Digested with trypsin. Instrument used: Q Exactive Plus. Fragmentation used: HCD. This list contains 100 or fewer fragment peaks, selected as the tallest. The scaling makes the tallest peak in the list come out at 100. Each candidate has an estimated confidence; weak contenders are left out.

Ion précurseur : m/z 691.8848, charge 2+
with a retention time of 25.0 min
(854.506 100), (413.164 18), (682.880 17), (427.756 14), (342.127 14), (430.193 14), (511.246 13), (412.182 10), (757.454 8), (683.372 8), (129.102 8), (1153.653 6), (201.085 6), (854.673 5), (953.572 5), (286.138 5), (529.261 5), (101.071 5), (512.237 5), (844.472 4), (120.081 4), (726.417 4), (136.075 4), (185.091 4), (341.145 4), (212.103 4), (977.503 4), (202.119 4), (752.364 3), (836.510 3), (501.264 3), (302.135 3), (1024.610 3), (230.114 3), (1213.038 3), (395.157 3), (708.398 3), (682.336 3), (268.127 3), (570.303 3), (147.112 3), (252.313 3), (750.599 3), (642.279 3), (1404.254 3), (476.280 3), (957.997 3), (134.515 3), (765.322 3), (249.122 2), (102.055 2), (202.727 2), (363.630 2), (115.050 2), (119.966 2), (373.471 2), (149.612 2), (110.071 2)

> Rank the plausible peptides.
  QTEAVPPIASK(gg)K: high, 99%

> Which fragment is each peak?
101.071 (a1) | 102.055 (imm. E) | 129.102 (y1-H2O) | 147.112 (y1) | 201.085 (int(EA)) | 202.119 (a2) | 212.103 (b2-H2O) | 230.114 (b2) | 302.135 (int(TEA)) | 341.145 (b3-H2O) | 342.127 (b3-NH3) | 412.182 (b4-H2O) | 413.164 (b4-NH3) | 427.756 (y7++) | 430.193 (b4) | 476.280 (y3) | 501.264 (a5) | 511.246 (b5-H2O) | 512.237 (b5-NH3) | 529.261 (b5) | 682.880 (p-H2O++) | 683.372 (p-NH3++) | 708.398 (int(PPIASK(gg))) | 757.454 (y6) | 854.506 (y7) | 953.572 (y8) | 1024.610 (y9) | 1153.653 (y10)

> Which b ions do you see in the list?
b2, b4 and b5.

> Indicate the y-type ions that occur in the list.
y1, y3, y6, y7, y8, y9 and y10.

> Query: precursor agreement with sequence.
The m/z should be 691.8855 in theory, so the error is -1.1 ppm.